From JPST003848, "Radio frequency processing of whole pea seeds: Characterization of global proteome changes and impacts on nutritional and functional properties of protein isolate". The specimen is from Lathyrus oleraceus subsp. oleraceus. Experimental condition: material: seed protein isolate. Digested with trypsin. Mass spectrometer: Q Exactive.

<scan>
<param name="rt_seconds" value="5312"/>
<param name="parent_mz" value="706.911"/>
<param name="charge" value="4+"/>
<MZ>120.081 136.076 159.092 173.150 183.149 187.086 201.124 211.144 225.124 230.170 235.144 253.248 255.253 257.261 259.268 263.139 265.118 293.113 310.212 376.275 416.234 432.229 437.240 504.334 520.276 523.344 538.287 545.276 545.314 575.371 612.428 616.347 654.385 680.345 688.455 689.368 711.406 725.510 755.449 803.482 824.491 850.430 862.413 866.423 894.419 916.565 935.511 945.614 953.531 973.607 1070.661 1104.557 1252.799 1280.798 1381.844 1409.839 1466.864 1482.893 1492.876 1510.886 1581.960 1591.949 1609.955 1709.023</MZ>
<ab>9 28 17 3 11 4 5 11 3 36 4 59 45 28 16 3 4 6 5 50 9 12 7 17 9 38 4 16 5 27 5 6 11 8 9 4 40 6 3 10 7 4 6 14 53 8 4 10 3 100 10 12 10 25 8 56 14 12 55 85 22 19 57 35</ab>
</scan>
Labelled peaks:
376.275	y1
523.344	y2
654.385	y3
711.406	y4
824.491	y5
953.531	y6
432.229	b2
545.314	b3
616.347	b4
973.607	b5
1070.661	b6
1280.798	b8
1409.839	b9
1510.886	b10
1609.955	b11
1709.023	b12
1492.876	b10-H2O
1591.949	b11-H2O
945.614	a5
1252.799	a8
1381.844	a9
1482.893	a10
1581.960	a11
183.149	int. PL-CO
201.124	int. TV
211.144	int. PL
235.144	int. VY-CO
263.139	int. VY
265.118	int. YE-CO
293.113	int. YE
437.240	int. PPLE
538.287	int. PPLET
120.081	imm. F
136.076	imm. Y
230.170	intact tag
Match: [TMT6plex]-SDLAK[TMT6plex]PPLETVVYEIGMFK[TMT6plex]
Posterior probability: 0.99
PTMs: a TMT 6/10/11-plex tag on the N-terminus, a TMT 6/10/11-plex tag on K5 and a TMT 6/10/11-plex tag on K19
Bonds covered: 16 of 18
Neutral mass: 2823.615 Da